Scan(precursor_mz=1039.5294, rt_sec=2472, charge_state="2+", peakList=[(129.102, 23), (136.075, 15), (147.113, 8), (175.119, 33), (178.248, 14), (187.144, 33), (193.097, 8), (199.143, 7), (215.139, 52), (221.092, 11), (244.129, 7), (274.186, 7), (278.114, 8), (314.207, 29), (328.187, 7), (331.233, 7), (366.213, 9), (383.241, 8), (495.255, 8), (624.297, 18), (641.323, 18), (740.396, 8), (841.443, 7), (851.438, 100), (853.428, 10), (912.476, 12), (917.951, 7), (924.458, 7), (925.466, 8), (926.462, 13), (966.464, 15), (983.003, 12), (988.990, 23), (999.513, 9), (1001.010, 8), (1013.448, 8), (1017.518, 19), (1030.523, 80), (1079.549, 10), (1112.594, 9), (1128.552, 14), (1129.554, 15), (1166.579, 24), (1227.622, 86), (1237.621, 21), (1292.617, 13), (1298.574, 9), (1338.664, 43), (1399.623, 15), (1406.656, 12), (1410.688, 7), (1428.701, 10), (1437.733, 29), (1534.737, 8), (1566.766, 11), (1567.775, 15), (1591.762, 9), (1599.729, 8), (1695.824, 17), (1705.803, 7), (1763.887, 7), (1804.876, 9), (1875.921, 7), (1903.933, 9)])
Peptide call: (+42.01)-ALREEVTASIDNSYNVVR (good)
Elemental formula: C88H144N26O32
Precursor mass error: +0.1 ppm
Matched peaks:
175.119 y1
274.186 y2
851.438 y7
966.464 y8
1079.549 y9
1166.579 y10
1237.621 y11
1338.664 y12
1437.733 y13
1566.766 y14
1695.824 y15
926.462 y16++
983.003 y17++
383.241 b3
641.323 b5
740.396 b6
841.443 b7
912.476 b8
999.513 b9
1112.594 b10
1227.622 b11
1428.701 b13
1591.762 b14
1705.803 b15
1804.876 b16
1903.933 b17
917.951 y16-NH3++
366.213 b3-NH3
495.255 b4-NH3
624.297 b5-NH3
1410.688 b13-H2O
199.143 a2
1030.523 precursor-H2O++
278.114 int(YN)
136.075 Y immonium
1567.775 y14 isotope

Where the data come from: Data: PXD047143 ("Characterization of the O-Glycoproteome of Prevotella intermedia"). Source organism: Prevotella intermedia ATCC 25611 = DSM 20706. Proteolytic enzyme: trypsin. Spectra were acquired on Orbitrap Fusion Lumos.